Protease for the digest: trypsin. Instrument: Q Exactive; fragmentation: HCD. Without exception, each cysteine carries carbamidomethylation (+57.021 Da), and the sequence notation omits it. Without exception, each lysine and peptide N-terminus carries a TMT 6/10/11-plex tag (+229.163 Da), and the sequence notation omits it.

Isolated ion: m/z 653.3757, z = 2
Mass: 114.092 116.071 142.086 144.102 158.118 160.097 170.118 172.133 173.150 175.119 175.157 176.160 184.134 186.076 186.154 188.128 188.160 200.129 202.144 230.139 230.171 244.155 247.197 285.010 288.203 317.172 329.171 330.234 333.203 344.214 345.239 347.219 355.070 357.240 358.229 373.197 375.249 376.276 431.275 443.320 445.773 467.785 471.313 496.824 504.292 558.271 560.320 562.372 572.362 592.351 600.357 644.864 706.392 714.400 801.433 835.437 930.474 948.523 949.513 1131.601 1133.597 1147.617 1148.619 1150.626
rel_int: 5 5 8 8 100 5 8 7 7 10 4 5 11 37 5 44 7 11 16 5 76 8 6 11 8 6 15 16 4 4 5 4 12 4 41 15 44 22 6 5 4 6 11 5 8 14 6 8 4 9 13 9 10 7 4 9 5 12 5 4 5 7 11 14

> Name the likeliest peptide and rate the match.
QLENSEK
How sure: 0.99
Not ruled out: n/a

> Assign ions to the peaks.
376.276,y1
592.351,y3
706.392,y4
835.437,y5
948.523,y6
358.229,b1
471.313,b2
600.357,b3
714.400,b4
801.433,b5
930.474,b6
330.234,a1
443.320,a2
572.362,a3
644.864,precursor-17^2+
230.171,tag ion

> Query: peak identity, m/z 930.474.
The peak at m/z 930.474 comes from b6, that is, the first 6 residues (QLENSE), charge 1+.

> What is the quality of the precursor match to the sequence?
theoretical_mz=653.3744; error=+2.0 ppm.

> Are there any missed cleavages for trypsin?
No.

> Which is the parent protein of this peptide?
Titin (Ttn, A2ASS6), residues 33397 to 33403.